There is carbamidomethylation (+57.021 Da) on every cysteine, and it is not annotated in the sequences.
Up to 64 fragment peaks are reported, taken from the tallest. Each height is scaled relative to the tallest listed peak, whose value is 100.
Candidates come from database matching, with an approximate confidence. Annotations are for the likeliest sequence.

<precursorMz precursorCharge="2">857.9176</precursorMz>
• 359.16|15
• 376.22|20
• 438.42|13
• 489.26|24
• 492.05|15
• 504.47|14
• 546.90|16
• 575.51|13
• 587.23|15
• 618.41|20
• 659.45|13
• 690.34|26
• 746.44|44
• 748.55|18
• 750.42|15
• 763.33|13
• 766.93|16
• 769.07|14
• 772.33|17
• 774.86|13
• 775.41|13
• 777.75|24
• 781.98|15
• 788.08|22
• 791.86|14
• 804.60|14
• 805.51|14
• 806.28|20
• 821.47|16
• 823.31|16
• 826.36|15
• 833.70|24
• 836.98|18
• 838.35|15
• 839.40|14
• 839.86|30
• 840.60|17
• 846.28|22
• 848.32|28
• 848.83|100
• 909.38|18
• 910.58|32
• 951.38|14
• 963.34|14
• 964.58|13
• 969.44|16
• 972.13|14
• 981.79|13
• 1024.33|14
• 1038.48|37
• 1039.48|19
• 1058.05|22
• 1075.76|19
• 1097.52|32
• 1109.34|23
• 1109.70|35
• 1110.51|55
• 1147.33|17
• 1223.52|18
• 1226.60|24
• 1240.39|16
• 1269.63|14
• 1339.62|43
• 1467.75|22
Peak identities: 359.16 [y3-NH3] | 376.22 [y3] | 489.26 [y4] | 618.41 [y5] | 659.45 [b6-H2O] | 746.44 [y6] | 806.28 [b7] | 848.83 [precursor-H2O++] | 909.38 [y7] | 951.38 [b8-H2O] | 969.44 [b8] | 1038.48 [y8] | 1039.48 [y8 iso1] | 1097.52 [b9] | 1109.70 [y9] | 1226.60 [b10] | 1339.62 [b11] | 1467.75 [b12]
Peptide: FVDLMAEYQEIQTK, 0.99
Elemental formula: C77H119N17O25S | Calculated mass: 1713.8284 Da | Matched intensity: 38% | Cleavages seen: 8 of 13 | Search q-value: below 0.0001

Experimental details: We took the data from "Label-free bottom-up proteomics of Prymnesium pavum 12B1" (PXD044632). The sample under study is from Prymnesium parvum. Sample conditions: strain: 12B1; material: lyophilized cell pellet; extract: tryptic peptides (urea/SDS lysate). The enzyme used for digestion was trypsin. Precursors were fragmented using CID; instrument: Orbitrap Fusion. Low-resolution MS/MS; allow 0.5 m/z on fragment masses.